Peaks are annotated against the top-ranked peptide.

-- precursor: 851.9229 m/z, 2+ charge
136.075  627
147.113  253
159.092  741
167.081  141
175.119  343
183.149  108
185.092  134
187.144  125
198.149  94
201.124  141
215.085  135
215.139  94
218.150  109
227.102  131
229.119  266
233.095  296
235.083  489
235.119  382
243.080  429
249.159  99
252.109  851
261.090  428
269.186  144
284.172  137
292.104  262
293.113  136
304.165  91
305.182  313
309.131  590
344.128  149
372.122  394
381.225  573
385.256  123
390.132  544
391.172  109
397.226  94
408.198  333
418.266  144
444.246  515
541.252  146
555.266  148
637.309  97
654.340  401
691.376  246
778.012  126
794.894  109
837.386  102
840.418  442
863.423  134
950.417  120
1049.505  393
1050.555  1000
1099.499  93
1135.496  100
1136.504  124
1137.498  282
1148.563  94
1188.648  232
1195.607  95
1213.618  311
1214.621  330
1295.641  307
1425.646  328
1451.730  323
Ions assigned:
y_1 +K: 147.11
y_2 +A: 218.15
y_3 +S: 305.18
y_4 +I: 418.27
y_6 +SW: 691.38
y_8 +GD: 863.42
y_9 +W: 1049.51
y_10 +V: 1148.56
y_11 +F: 1295.64
y_13 +GV: 1451.73
y_14 2+ +H: 794.89
b_2 +NH: 252.11
b_3 +G: 309.13
b_4 +V: 408.20
b_5 +F: 555.27
b_6 +V: 654.34
b_7 +W: 840.42
b_10 +GDS: 1099.50
y_2-NH3: 201.12
b_2-NH3: 235.08
b_3-NH3: 292.10
b_4-NH3: 391.17
b_6-NH3: 637.31
b_10-H2O 2+: 541.25
int GVF: 304.17
immonium W: 159.09
Peptide matches:
1. NHGVFVWGDSWISAK - 0.99
Mods: none
Precursor error: +2.9 ppm
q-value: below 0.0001
Source protein: Probable bifunctional methylthioribulose-1-phosphate dehydratase/enolase-phosphatase E1 (KK1_014275, A0A151SVM5)
Position in protein: 205-219
Species: Cajanus cajan
Neutral mass: 1701.831 Da

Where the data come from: Material from Cajanus cajan was analysed. The sample: material: leaf. Protease: trypsin. Instrument | Q Exactive HF.